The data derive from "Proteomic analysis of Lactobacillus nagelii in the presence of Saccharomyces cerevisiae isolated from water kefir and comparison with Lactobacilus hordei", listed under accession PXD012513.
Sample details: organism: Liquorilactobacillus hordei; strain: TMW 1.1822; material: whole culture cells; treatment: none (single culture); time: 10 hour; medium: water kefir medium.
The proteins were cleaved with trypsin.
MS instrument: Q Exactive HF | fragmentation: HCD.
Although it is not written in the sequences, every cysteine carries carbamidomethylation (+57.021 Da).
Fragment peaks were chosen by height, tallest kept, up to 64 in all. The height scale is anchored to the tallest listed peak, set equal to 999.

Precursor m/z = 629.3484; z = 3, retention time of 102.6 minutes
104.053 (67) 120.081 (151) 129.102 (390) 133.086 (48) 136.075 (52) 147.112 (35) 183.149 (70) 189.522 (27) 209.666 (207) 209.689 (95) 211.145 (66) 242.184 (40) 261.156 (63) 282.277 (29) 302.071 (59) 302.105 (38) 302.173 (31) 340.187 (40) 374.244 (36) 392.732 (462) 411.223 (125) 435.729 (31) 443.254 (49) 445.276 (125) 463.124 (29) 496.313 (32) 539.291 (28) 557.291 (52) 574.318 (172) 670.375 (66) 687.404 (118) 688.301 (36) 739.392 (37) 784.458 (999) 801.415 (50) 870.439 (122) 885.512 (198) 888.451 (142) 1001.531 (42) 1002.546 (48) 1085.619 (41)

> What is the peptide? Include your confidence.
IKEADLMSLTPLEALNK [0.99]

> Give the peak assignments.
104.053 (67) [Imm-M] 120.081 (151) [n/a] 129.102 (390) [y1-H2O] 133.086 (48) [n/a] 136.075 (52) [n/a] 147.112 (35) [y1] 183.149 (70) [int(PL-CO)] 189.522 (27) [n/a] 209.666 (207) [n/a] 209.689 (95) [n/a] 211.145 (66) [int(PL)] 242.184 (40) [b2] 261.156 (63) [y2] 282.277 (29) [n/a] 302.071 (59) [n/a] 302.105 (38) [n/a] 302.173 (31) [int(SLT)] 340.187 (40) [int(PLE)] 374.244 (36) [y3] 392.732 (462) [y7(2+)] 411.223 (125) [int(PLEA)] 435.729 (31) [n/a] 443.254 (49) [y8(2+)] 445.276 (125) [y4] 463.124 (29) [n/a] 496.313 (32) [n/a] 539.291 (28) [n/a] 557.291 (52) [b5] 574.318 (172) [y5] 670.375 (66) [b6] 687.404 (118) [y6] 688.301 (36) [n/a] 739.392 (37) [n/a] 784.458 (999) [y7] 801.415 (50) [b7] 870.439 (122) [b8-H2O] 885.512 (198) [y8] 888.451 (142) [b8] 1001.531 (42) [b9] 1002.546 (48) [n/a] 1085.619 (41) [y10]

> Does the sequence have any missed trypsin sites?
1 left uncut: after K2.